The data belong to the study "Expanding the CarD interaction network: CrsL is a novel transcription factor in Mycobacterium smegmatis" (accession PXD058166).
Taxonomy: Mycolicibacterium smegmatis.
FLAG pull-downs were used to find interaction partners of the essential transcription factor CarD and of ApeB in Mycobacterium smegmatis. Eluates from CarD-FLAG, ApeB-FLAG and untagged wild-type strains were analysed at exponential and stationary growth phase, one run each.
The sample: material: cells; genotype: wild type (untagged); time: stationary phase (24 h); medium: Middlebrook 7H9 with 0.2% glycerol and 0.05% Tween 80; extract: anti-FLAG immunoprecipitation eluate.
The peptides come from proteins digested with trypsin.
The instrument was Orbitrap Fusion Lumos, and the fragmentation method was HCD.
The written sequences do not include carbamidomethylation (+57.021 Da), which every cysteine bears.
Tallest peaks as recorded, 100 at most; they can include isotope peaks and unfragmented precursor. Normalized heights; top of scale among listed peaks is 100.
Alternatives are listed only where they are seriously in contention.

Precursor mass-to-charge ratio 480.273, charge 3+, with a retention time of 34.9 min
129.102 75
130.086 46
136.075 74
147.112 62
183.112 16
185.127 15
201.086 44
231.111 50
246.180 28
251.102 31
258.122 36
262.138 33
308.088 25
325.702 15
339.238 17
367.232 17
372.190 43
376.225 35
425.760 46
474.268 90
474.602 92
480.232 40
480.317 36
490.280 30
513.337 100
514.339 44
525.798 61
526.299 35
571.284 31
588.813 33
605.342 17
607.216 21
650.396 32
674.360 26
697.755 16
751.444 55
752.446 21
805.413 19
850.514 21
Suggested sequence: QFLAEVTHPGIVK
Assignment confidence: confident
Calculated monoisotopic mass: 1437.7980 Da
Intensity explained: 70%
Bonds covered: 8 of 12
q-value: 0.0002
Protein match: Serine/threonine-protein kinase PknG (pknG, A0QQK3)
Organism: Mycolicibacterium smegmatis
Order not shown by the fragments: Q1-L3, P9-I11
Matched peaks: 147.11 (y1), 246.18 (y2), 513.34 (y5), 650.40 (y6), 325.70 (y6(2+)), 751.44 (y7), 376.23 (y7(2+)), 850.51 (y8), 425.76 (y8(2+)), 490.28 (y9(2+)), 525.80 (y10(2+)), 129.10 (y1-18), 130.09 (y1-17), 258.12 (b2-18), 372.19 (b3-17), 571.28 (b5-18), 474.27 (precursor-18(3+)), 185.13 (int LA), 201.09 (int AE), 367.23 (int PGIV), 474.60 (precursor-18(3+) M+1), 514.34 (y5 M+1), 526.30 (y10(2+) M+1), 752.45 (y7 M+1)